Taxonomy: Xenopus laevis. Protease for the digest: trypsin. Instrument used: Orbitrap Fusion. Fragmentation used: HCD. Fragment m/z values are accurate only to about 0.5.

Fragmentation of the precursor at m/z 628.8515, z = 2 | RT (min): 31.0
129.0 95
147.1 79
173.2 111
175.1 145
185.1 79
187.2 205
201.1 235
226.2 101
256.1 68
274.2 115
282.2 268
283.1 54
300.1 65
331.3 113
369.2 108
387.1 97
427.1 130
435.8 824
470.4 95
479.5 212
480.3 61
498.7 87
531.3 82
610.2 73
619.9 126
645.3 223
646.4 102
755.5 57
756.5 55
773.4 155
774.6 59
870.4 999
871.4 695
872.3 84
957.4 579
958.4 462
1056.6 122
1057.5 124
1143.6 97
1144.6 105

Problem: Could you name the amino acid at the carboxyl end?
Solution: R, that is, arginine.

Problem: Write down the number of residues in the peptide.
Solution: 12 residues long.

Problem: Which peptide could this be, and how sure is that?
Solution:
1. LSVSPQNTVGVR	0.99

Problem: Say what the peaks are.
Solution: {"173.2": "a2", "175.1": "y1", "201.1": "b2", "256.1": "y2-18", "274.2": "y2", "282.2": "b3-18", "300.1": "b3", "331.3": "y3", "369.2": "b4-18", "387.1": "b4 or y7(2+)", "435.8": "y8(2+)", "470.4": "y9-18(2+)", "479.5": "y9(2+)", "531.3": "y5", "619.9": "p-18(2+)", "645.3": "y6", "646.4": "y6 13C", "755.5": "y7-18", "773.4": "y7", "774.6": "y7 13C", "870.4": "y8", "871.4": "y8 13C", "957.4": "y9", "1056.6": "y10", "1143.6": "y11"}

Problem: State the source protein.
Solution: Zona pellucida sperm-binding protein 3 (XELAEV_18019354mg, A0A974HUC6), residues 63 to 74.

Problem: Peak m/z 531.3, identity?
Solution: m/z 531.3, ion y5, the last 5 residues (TVGVR), charge 1+.

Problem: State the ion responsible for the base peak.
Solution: The ion y8 gives the peak at m/z 870.4; it corresponds to the last 8 residues (PQNTVGVR), charge 1+.

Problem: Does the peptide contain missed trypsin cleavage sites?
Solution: Missed cleavages: none.